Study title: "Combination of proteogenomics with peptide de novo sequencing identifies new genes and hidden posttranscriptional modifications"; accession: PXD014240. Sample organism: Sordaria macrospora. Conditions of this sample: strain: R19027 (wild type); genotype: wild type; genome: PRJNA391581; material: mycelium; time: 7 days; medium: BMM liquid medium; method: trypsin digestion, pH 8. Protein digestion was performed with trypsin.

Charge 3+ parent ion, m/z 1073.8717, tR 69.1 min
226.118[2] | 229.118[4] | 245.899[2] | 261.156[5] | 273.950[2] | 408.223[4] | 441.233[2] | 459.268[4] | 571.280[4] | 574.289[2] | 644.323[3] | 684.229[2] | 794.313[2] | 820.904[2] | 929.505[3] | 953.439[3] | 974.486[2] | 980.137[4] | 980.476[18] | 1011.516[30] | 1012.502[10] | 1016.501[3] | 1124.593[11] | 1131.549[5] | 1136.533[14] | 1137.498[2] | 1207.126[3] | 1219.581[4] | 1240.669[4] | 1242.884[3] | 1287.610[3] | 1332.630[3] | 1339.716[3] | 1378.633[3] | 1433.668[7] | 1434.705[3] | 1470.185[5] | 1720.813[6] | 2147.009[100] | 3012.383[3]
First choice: APIPEEHVDAEVLVTWTNSSDNLKDAVNR (confidence 60%)
Precursor neutral mass: 3218.593 Da
Peaks accounted for:
226.118[2] [?] | 229.118[4] [?] | 245.899[2] [?] | 261.156[5] [?] | 273.950[2] [?] | 408.223[4] [?] | 441.233[2] [?] | 459.268[4] [y4] | 571.280[4] [?] | 574.289[2] [y5] | 644.323[3] [?] | 684.229[2] [?] | 794.313[2] [?] | 820.904[2] [?] | 929.505[3] [y8] | 953.439[3] [?] | 974.486[2] [?] | 980.137[4] [y26+++] | 980.476[18] [?] | 1011.516[30] [?] | 1012.502[10] [?] | 1016.501[3] [y18++] | 1124.593[11] [?] | 1131.549[5] [y10] | 1136.533[14] [?] | 1137.498[2] [?] | 1207.126[3] [?] | 1219.581[4] [?] | 1240.669[4] [?] | 1242.884[3] [?] | 1287.610[3] [b12] | 1332.630[3] [y12] | 1339.716[3] [?] | 1378.633[3] [?] | 1433.668[7] [y13] | 1434.705[3] [?] | 1470.185[5] [?] | 1720.813[6] [y15] | 2147.009[100] [?] | 3012.383[3] [?]
Likely co-fragmented peptide: DLYDGDESKIPTIEYFGGK (2+, m/z 1074.01): 229.118 -> b2, 408.223 -> y4, 571.280 -> y5, 1124.593 -> y10, 1339.716 -> y12